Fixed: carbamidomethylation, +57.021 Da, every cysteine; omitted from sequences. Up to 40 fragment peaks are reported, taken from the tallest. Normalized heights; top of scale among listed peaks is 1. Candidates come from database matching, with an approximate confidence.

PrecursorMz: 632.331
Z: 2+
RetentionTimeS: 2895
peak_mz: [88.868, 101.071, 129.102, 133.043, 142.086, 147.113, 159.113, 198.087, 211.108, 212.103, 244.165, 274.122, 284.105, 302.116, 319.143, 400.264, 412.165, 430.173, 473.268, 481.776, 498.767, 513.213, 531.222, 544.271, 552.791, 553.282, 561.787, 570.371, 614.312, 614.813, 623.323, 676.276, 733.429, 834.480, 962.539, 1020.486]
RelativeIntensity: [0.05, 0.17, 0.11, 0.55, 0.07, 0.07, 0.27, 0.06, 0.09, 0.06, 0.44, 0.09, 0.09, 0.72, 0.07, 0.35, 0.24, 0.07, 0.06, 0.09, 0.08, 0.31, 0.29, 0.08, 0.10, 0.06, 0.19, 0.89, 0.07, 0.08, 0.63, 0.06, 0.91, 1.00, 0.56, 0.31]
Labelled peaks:
m/z 147.113: y1
m/z 244.165: y2
m/z 400.264: y3
m/z 570.371: y5
m/z 733.429: y6
m/z 834.480: y7
m/z 962.539: y8
m/z 481.776: y8²⁺
m/z 561.787: y9²⁺
m/z 142.086: b1
m/z 302.116: b2
m/z 430.173: b3
m/z 531.222: b4
m/z 1020.486: b8
m/z 129.102: y1-H2O
m/z 284.105: b2-H2O
m/z 412.165: b3-H2O
m/z 513.213: b4-H2O
m/z 676.276: b5-H2O
m/z 274.122: a2
m/z 623.323: precursor-H2O²⁺
m/z 101.071: Imm-Q
m/z 133.043: Imm-C(cam)
Proposed peptide: [Formyl]-ICQTYGLRPK
Reliability: 90%
Chemical formula: C55H90N16O16S; From protein: Alpha-actinin-3 (Actn3, O88990); Residues: 591-600; Protein's organism: Mus musculus

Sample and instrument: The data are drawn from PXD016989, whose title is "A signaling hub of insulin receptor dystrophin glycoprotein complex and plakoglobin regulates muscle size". Species of origin: Mus musculus. The sample: extract: anion exchange (Resource Q) protein complex fraction, SDS-PAGE lane in-gel digest. Digest: trypsin. The spectra come from Q Exactive, and fragmentation was by HCD.